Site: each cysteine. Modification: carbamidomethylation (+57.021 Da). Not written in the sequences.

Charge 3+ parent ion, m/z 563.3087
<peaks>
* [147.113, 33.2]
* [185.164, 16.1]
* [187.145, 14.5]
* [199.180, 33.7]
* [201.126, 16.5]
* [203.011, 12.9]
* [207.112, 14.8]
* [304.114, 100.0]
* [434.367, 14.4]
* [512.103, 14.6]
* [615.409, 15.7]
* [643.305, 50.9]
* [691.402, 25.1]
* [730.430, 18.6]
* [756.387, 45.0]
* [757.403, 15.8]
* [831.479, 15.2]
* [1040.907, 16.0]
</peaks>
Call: ERVEELTTDLEILK (near certain)
Molecular formula: C73H126N18O27
Calculated mass: 1686.9040 Da
Bonds covered: 7 of 13
Protein's organism: Bos taurus
Precursor neutral mass: 1686.904 Da
Order taken from the database: E1-E5, L10-E11
Ion assignments:
147.113 → y1
187.145 → y3++
615.409 → y5
643.305 → b5
730.430 → y6
756.387 → b6
831.479 → y7

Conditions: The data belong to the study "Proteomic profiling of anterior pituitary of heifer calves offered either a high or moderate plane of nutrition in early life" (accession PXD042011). This one is from Bos taurus. Digestion of the proteins employed trypsin. Which instrument and fragmentation? Q Exactive HF and HCD.